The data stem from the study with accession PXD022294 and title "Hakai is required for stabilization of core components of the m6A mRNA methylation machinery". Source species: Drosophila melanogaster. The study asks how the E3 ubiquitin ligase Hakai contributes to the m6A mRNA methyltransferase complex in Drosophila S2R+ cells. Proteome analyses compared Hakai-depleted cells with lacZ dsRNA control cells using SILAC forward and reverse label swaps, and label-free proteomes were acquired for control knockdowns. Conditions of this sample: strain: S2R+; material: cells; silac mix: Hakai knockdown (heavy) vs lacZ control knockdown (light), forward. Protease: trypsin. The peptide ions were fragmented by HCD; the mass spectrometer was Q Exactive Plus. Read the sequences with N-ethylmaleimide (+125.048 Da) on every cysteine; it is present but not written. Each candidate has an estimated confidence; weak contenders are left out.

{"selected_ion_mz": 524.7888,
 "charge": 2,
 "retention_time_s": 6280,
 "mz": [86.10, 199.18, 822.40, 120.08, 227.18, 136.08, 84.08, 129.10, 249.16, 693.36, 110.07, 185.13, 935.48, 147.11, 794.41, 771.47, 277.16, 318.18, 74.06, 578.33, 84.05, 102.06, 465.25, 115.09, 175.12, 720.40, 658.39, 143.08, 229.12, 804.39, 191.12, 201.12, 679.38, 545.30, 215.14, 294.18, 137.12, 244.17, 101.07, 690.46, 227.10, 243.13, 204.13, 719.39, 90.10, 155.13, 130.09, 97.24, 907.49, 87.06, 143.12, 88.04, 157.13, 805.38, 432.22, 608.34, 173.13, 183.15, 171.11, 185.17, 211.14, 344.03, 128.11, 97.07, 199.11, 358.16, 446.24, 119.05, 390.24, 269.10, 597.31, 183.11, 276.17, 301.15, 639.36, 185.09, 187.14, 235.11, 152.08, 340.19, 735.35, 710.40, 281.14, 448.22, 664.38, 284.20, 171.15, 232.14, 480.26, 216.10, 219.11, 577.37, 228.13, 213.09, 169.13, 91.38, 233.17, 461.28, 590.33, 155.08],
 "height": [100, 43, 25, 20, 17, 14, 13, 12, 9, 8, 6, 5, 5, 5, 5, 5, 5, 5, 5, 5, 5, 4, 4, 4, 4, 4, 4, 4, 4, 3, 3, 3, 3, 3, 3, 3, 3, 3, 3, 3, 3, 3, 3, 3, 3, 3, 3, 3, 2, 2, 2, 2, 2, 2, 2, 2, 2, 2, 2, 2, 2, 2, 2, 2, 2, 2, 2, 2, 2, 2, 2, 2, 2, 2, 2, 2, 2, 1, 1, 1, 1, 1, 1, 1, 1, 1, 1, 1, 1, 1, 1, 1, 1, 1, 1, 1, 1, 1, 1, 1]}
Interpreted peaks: 147.11 = y1, 204.13 = y2, 318.18 = y3, 465.25 = y4, 578.33 = y5, 693.36 = y6, 822.40 = y7, 935.48 = y8, 227.18 = b2, 129.10 = y1-18, 130.09 = y1-17, 301.15 = y3-17, 448.22 = y4-17, 804.39 = y7-18, 199.18 = a2, 201.12 = internal DL-28, 215.14 = internal LQ[+0.9840]-28, 229.12 = internal DL, 243.13 = internal LQ[+0.9840], 358.16 = internal LQ[+0.9840]D, 432.22 = internal LFNG, 84.08 = imm. K-17, 86.10 = imm. L/I, 87.06 = imm. N, 88.04 = imm. D, 120.08 = imm. F
First choice: LLQ[+0.9840]DLFNGK - almost certain, 99%
Molecular formula: C48H77N11O15; Calculated mass: 1047.5601 Da; Intensity explained: 60%; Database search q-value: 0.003; Protein: Heat shock 70 kDa protein cognate 4 (Hsc70-4, P11147); Protein positions: 349-357